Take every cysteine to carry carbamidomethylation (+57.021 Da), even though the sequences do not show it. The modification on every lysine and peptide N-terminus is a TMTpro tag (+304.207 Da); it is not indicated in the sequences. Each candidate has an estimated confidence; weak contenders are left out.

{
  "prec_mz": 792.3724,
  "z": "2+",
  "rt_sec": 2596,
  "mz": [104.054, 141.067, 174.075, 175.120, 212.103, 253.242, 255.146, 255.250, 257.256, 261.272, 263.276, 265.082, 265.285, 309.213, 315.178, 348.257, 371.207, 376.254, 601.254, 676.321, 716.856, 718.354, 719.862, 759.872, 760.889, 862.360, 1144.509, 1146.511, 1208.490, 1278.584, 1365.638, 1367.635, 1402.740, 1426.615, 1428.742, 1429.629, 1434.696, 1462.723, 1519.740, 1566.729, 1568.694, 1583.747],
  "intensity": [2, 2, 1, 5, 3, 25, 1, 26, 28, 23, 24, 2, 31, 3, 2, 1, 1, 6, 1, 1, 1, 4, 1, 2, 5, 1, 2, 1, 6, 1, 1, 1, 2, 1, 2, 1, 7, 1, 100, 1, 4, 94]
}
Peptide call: APGGACM(+15.99)QNAMR, probable; APGGACMQNAM(+15.99)R, unlikely
Precursor error: -2.3 ppm
Matched intensity: 27%
Backbone bonds with an ion: 3 of 11
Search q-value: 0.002
Observed mass: 1582.730 Da
Stretches of unproven order: P2-A10
Identified fragments under the best match:
M immonium: 104.05
y_1: 175.12
a_1: 348.26
b_1: 376.25
y_7-CH4SO: 862.36
y_11: 1208.49
b_10: 1278.58
precursor: 1583.75

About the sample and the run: Sample species: Cricetulus griseus. Recorded for this sample: run type: fraction series; strain: CHO-K1 GS; material: cells; extract: tryptic peptides, high pH reversed-phase fraction; fraction: fraction 3. Enzyme: trypsin. Measured on timsTOF Pro.